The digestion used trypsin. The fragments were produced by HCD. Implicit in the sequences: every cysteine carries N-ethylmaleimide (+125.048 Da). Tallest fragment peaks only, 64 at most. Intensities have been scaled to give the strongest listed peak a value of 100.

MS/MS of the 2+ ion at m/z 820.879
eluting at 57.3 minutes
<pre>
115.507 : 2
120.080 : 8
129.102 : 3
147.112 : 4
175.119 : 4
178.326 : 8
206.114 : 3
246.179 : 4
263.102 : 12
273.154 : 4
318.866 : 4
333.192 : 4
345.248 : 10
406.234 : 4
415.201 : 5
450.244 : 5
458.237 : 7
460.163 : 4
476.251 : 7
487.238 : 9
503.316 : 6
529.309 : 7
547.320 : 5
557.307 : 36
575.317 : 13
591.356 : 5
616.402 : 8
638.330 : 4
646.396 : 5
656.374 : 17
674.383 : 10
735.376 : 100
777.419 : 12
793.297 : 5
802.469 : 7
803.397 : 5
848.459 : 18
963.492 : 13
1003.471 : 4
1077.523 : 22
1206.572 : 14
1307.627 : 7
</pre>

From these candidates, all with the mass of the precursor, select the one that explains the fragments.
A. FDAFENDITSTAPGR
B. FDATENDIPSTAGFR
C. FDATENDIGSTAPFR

Pick B, FDATENDIPSTAGFR. Matched b and y fragment ions: 3 for A, 11 for B and 9 for C.

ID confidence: 99%
Labelled peaks: y1 (175.119); y4 (450.244); y6 (638.330); y7 (735.376); y8 (848.459); y9 (963.492); y10 (1077.523); y11 (1206.572); y12 (1307.627); b2 (263.102); b7 (793.297); internal-TEND (460.163); immonium F (120.080)